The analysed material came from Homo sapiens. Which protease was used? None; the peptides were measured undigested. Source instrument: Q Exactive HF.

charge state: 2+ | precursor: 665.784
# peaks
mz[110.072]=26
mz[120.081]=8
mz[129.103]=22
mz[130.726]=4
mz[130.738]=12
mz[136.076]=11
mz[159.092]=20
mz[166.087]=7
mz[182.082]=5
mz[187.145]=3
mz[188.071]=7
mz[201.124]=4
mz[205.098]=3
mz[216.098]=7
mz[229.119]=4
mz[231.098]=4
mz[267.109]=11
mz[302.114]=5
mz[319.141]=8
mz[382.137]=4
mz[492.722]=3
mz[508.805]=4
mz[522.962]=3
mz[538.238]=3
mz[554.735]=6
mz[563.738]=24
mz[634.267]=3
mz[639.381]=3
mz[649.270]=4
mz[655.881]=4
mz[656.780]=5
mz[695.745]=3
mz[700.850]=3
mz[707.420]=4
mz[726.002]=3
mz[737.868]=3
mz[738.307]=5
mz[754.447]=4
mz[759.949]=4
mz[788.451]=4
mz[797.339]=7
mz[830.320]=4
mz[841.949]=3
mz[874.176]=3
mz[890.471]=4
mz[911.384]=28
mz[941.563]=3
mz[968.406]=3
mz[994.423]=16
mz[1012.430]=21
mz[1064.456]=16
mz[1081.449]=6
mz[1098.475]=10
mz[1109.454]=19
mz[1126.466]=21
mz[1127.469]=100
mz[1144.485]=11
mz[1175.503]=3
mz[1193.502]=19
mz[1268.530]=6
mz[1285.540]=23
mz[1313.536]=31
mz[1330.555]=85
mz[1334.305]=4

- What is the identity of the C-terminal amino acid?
  Tryptophan, symbol W.

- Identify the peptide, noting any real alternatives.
    HEDRQMNTNW, probability 99%

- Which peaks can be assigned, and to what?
  205.098 = y1, 319.141 = y2, 1064.456 = y8, 1193.502 = y9, 267.109 = b2, 382.137 = b3, 538.238 = b4, 797.339 = b6, 911.384 = b7, 1012.430 = b8, 1126.466 = b9, 563.738 = b9^2, 302.114 = y2-NH3, 1175.503 = y9-H2O, 649.270 = b5-NH3, 994.423 = b8-H2O, 1109.454 = b9-NH3, 554.735 = b9-H2O^2, 1098.475 = a9, 656.780 = p-H2O^2, 1330.555 = p, 110.072 = H immonium, 159.092 = W immonium

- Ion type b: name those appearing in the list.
  b2, b3, b4, b6, b7, b8 and b9.